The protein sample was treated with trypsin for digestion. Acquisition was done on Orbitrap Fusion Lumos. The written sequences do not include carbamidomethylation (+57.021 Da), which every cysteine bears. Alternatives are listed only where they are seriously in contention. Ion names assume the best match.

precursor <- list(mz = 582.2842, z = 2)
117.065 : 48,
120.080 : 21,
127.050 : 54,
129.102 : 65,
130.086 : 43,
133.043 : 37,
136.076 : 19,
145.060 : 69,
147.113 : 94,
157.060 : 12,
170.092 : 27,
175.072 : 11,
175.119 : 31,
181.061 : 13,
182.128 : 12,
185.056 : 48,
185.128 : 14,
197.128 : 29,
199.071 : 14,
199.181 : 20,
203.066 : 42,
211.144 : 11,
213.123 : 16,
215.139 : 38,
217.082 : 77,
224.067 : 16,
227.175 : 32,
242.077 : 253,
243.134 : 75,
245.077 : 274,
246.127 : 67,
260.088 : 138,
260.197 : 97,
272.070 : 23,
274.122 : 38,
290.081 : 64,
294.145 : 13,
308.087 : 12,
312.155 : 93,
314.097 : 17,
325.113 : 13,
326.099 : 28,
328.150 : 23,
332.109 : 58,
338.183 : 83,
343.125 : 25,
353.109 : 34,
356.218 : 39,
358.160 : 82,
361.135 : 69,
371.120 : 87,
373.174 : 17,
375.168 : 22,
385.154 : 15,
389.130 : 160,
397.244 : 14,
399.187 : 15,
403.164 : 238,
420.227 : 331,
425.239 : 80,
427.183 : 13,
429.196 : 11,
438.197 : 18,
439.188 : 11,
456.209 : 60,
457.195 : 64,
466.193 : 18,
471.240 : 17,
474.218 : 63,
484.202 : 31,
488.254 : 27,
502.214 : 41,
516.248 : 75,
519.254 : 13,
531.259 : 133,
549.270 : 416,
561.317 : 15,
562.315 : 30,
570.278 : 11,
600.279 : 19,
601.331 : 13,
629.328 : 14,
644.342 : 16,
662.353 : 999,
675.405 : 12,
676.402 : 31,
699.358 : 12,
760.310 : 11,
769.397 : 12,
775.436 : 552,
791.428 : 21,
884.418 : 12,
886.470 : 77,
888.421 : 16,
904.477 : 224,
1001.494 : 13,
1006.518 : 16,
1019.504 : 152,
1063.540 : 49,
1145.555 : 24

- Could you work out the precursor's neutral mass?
  A neutral mass of 1162.554 Da follows from (m/z − 1.00728) × 2.

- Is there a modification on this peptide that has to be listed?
  No, none to report.

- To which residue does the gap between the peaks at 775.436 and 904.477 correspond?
  The match is glutamate (E): gap 129.041, residue mass 129.043.

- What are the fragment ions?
  y(1) 147.113
y(2) 260.197
y(3) 420.227
y(4) 549.270
y(5) 662.353
y(6) 775.436
y(7) 904.477
y(8) 1019.504
b(2) 145.060
b(3) 260.088
b(4) 389.130
b(5) 502.214
y(1)-H2O 129.102
y(1)-NH3 130.086
y(4)-H2O 531.259
y(5)-H2O 644.342
y(7)-H2O 886.470
y(8)-H2O 1001.494
b(2)-H2O 127.050
b(3)-H2O 242.077
b(4)-H2O 371.120
b(5)-H2O 484.202
a(2) 117.065
a(4) 361.135
a(5) 474.218
internal-SD-CO 175.072
internal-SD-H2O 185.056
internal-IL-CO 199.181
internal-SD 203.066
internal-EI-CO 215.139
internal-DE-CO 217.082
internal-IL 227.175
internal-EI 243.134
internal-DE 245.077
internal-CI-CO 246.127
internal-EC-H2O 272.070
internal-CI 274.122
internal-EC 290.081
internal-SDE-H2O 314.097
internal-SDE 332.109
internal-EIL 356.218
internal-DEI 358.160
internal-LEC-H2O 385.154
internal-LEC 403.164
internal-ILEC 516.248
imm(C(cam)) 133.043

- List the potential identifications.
  GSDEILECIK
Match probability: 99%
Alternatives: nothing close

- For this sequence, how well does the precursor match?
  The calculated value is m/z 582.2843, and the resulting error is -0.1 ppm.